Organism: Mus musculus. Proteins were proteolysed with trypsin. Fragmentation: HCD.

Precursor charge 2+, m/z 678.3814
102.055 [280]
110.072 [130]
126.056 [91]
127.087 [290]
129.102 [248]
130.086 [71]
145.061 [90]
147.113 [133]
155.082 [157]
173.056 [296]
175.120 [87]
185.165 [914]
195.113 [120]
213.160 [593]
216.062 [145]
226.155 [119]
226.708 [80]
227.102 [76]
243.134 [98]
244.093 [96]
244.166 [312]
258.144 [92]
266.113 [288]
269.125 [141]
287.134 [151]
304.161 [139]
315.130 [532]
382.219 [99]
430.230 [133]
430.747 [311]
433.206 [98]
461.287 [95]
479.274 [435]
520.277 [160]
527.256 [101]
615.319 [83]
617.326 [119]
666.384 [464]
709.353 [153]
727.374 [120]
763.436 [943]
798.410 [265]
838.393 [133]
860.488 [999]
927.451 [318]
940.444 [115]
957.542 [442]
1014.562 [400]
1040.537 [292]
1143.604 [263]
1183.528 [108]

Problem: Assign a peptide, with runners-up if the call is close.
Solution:
1) LVEGPPPPPEVPK | 0.99

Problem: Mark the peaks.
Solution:
y1: 147.113
y2: 244.166
y6: 666.384
y7: 763.436
y7++: 382.219
y8: 860.488
y8++: 430.747
y9: 957.542
y9++: 479.274
y10: 1014.562
y11: 1143.604
b2: 213.160
y1-H2O: 129.102
y1-NH3: 130.086
y2-H2O: 226.155
a2: 185.165
internal-GP-CO: 127.087
internal-GP: 155.082
internal-PP: 195.113
internal-PE: 227.102
internal-PPPEV: 520.277
internal-PPPPEV: 617.326
immonium E: 102.055

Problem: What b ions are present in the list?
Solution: b2.